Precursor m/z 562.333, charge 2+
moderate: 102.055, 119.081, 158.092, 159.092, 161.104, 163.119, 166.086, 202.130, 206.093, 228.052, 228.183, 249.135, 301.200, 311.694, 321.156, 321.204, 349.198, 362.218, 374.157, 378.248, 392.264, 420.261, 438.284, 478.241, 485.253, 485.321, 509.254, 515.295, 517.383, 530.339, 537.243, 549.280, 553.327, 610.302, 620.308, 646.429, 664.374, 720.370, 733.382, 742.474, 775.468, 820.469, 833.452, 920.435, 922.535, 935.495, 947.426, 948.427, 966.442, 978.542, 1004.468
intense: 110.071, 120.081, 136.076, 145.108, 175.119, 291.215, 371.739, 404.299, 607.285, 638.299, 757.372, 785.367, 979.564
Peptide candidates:
1. [+144.1021]-GFEEIIK[+144.1021], 99%
Modifications: an iTRAQ 4-plex tag on the N-terminus and an iTRAQ 4-plex tag on K7
Bonds covered: 6 of 6
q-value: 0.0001
Assigned peaks: 291.215 y1, 404.299 y2, 517.383 y3, 646.429 y4, 775.468 y5, 922.535 y6, 202.130 b1, 349.198 b2, 478.241 b3, 607.285 b4, 720.370 b5, 833.452 b6, 321.204 a2, 553.327 precursor-18^2+, 102.055 imm. E, 120.081 imm. F, 145.108 tag ion

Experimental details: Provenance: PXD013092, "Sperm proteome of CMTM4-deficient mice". Source species: Mus musculus. Conditions of this sample: material: sperm; itraq mix: Cmtm4 knockout and wild type. Proteins were proteolysed with trypsin. Measured on Q Exactive.